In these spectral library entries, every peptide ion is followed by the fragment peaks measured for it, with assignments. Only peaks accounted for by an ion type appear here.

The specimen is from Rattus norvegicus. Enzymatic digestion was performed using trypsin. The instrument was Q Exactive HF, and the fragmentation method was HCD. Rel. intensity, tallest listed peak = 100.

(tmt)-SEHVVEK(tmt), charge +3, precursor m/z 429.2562
- (110.072, 100) [imm H]
- (230.171, 76) [cleaved tag]
- (292.155, 56) [b3(2+)]
- (317.203, 62) [b1]
- (341.691, 11) [b4(2+)]
- (376.276, 69) [y1]
- (446.247, 40) [b2]
- (505.319, 50) [y2]
- (555.312, 13) [a3]
- (583.304, 60) [b3]
- (604.389, 50) [y3]
Match probability: 99%